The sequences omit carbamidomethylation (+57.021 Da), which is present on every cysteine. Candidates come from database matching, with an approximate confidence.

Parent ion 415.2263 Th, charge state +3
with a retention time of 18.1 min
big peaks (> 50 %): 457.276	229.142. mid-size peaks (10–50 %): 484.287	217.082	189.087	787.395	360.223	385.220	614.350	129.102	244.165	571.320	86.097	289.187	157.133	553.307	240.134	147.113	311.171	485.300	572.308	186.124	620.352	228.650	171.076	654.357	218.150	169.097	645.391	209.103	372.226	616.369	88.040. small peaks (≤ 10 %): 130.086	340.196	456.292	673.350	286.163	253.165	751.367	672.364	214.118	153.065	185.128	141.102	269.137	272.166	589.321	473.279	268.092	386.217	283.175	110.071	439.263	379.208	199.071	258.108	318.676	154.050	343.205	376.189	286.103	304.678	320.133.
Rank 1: IRDVSTDPAAAK, probability 99%
Mods: none; Calculated mass: 1242.6568 Da; Precursor mass error: +0.2 ppm; Share of listed intensity explained: 68%; Cleavages seen: 9 of 11; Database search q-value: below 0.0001
Peak assignments:
86.10 → immonium L/I
88.04 → immonium D
129.10 → y1-H2O
130.09 → y1-NH3
141.10 → int. PA-CO
147.11 → y1
169.10 → int. PA
171.08 → int. ST-H2O
189.09 → int. ST
199.07 → int. TD-H2O
214.12 → int. AAA
217.08 → int. TD
218.15 → y2
229.14 → y5^2
240.13 → int. PAA
253.17 → b2-NH3
286.16 → b5^2
289.19 → y3
311.17 → int. PAAA
360.22 → y4
385.22 → b3
456.29 → a4
457.28 → y5
484.29 → b4
553.31 → b5-H2O
571.32 → b5
572.31 → y6
654.36 → b6-H2O
672.36 → b6
673.35 → y7
787.40 → b7

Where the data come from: This sample is of Nasonia vitripennis origin. Protein cleavage by trypsin. Instrument: Q Exactive HF.